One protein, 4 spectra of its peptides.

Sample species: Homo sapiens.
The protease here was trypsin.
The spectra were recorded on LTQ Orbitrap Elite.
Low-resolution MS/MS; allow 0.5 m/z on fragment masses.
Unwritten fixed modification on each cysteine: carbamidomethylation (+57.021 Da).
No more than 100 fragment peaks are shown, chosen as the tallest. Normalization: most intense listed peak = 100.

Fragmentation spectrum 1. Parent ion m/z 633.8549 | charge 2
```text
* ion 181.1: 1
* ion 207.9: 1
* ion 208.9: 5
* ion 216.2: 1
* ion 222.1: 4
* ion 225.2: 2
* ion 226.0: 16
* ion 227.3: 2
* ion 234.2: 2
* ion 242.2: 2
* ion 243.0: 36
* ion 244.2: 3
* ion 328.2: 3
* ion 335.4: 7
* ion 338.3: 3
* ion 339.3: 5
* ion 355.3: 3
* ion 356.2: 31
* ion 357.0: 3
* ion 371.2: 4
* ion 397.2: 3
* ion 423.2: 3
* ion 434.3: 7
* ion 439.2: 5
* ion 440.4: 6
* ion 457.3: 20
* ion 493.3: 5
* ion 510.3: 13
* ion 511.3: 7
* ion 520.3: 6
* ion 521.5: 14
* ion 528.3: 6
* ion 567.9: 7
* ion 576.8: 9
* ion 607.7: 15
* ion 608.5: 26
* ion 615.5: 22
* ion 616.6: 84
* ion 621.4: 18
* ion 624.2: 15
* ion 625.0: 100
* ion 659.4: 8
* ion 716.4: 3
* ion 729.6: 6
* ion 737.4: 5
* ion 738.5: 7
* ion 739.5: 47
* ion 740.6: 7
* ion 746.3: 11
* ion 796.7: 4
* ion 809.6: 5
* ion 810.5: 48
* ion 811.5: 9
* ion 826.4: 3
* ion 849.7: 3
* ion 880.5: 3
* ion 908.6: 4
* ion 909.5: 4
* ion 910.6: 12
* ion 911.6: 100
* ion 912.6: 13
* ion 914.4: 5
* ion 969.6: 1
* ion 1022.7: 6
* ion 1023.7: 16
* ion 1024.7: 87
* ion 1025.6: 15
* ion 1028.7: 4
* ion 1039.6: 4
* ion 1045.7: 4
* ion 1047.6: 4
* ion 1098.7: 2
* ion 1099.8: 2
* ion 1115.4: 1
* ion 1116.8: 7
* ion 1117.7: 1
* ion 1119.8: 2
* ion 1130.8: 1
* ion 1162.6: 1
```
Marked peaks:
222.1 y2
226.0 b2-NH3
243.0 b2
328.2 a3
335.4 y3
338.3 b3-H2O
339.3 b3-NH3
356.2 b3
357.0 b3 iso1
434.3 y4
439.2 b4-H2O
440.4 b4-NH3
457.3 b4
510.3 b5-H2O
521.5 y5
528.3 b5
576.8 y11++
608.5 y6
625.0 precursor-H2O++
659.4 b6
739.5 y7
740.6 y7 iso1
746.3 b7
810.5 y8
811.5 y8 iso1
911.6 y9
912.6 y9 iso1
914.4 b9-H2O
1024.7 y10
1025.6 y10 iso1
1028.7 b10-NH3
1045.7 b10
1116.8 b11
1117.7 b11 iso1
Rank 1: NQLTAMSSVLAK(+4.03) - very strong, 99%

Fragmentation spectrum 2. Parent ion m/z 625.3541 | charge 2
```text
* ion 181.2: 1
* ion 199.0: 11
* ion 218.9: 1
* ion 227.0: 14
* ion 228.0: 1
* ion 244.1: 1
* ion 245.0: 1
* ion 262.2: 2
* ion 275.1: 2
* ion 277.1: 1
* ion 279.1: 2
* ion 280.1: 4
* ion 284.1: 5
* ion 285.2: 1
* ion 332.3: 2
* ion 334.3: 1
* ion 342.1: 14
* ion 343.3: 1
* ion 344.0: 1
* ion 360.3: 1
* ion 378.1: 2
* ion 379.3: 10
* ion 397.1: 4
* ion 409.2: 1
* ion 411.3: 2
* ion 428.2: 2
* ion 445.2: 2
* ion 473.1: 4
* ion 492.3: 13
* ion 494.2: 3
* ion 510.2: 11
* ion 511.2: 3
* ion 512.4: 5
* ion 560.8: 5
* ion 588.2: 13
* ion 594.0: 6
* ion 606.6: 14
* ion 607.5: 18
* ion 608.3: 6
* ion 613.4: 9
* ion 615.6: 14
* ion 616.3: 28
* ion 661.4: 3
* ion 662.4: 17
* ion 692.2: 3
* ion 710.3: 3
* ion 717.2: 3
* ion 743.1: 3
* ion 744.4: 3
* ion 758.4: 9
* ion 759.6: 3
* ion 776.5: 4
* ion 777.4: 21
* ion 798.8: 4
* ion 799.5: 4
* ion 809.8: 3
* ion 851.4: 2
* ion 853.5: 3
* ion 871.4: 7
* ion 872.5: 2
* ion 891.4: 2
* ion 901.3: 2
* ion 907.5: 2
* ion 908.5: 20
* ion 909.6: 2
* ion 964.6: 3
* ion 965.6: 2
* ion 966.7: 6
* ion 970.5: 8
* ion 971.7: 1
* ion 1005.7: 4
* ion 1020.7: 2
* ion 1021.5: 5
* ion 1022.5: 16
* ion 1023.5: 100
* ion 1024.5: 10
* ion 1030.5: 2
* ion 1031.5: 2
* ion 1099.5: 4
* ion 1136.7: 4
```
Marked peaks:
227.0 b2
280.1 y2
342.1 b3
379.3 y3
445.2 a4
473.1 b4
492.3 y4
512.4 y9++
588.2 b5
616.3 precursor-H2O++
662.4 y6
758.4 b7
777.4 y7
853.5 b8-H2O
871.4 b8
872.5 b8 iso1
891.4 y8-NH3
908.5 y8
909.6 y8 iso1
970.5 b9
1023.5 y9
1024.5 y9 iso1
1099.5 b10
1136.7 y10
Rank 1: LLDMDGIIVEK(+4.03) - very strong, 99%

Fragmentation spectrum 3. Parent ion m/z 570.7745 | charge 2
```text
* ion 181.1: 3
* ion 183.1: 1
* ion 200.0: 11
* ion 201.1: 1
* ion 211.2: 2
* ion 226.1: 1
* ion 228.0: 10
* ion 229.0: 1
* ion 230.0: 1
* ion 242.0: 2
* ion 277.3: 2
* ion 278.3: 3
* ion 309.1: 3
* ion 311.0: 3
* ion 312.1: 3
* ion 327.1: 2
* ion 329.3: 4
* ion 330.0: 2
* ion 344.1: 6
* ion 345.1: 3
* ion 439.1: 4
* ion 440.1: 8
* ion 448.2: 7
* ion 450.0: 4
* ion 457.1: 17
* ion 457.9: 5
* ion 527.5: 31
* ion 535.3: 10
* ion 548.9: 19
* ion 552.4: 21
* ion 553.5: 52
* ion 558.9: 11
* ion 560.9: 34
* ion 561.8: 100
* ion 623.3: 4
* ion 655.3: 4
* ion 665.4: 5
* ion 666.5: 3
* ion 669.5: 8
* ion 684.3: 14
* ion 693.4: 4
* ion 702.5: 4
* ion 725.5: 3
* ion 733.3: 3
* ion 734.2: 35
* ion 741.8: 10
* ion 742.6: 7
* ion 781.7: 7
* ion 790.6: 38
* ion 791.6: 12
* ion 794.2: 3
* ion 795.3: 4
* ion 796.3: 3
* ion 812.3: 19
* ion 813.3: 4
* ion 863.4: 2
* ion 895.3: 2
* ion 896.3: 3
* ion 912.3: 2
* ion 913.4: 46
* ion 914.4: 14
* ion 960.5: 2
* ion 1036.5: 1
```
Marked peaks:
181.1 y1
200.0 a2
211.2 b2-NH3
228.0 b2
309.1 y2
311.0 b3-H2O
312.1 b3-NH3
329.3 b3
439.1 b4-H2O
440.1 y3
457.1 b4
457.9 b4 iso1
561.8 precursor-H2O++
684.3 y5
794.2 y6-H2O
795.3 y6-NH3
812.3 y6
813.3 y6 iso1
895.3 y7-H2O
896.3 y7-NH3
913.4 y7
914.4 y7 iso1
Rank 1: NLTQDEMQR(+6.02) - very strong, 99%

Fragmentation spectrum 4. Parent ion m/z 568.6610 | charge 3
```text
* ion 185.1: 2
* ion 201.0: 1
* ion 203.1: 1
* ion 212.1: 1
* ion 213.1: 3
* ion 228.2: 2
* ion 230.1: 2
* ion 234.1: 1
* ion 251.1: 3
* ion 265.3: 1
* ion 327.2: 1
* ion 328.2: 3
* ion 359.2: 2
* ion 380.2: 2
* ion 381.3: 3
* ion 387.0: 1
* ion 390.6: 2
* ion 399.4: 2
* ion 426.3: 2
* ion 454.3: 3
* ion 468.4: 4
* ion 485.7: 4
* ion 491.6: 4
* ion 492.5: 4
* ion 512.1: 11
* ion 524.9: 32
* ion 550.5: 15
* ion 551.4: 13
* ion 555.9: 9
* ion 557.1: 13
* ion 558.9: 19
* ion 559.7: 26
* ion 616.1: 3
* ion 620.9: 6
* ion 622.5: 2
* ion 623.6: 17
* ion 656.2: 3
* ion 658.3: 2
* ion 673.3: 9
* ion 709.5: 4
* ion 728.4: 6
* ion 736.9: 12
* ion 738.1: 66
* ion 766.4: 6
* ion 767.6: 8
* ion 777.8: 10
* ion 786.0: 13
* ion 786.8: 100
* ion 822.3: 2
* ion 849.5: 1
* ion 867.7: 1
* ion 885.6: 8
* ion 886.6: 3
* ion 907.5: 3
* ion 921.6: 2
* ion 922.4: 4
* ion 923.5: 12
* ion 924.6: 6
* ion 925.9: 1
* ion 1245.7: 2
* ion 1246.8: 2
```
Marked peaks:
213.1 b2-NH3
230.1 b2
454.3 y7++
524.9 y13+++
557.1 b10++
623.6 y10++
738.1 y12++
777.8 b13++
786.8 y13++
907.5 y7
1245.7 y10
Rank 1: K(+4.03)PPK(+4.03)PQLMANYYNK(+4.03) - very strong, 99%

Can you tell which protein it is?
Eukaryotic translation initiation factor 3 subunit A (EIF3A, Q14152).

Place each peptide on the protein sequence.
KPPKPQLMANYYNK (265-278), NLTQDEMQR (309-317), LLDMDGIIVEK (341-351), NQLTAMSSVLAK (521-532).

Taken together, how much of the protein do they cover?
Together they cover 46 out of 1382 residues (3%).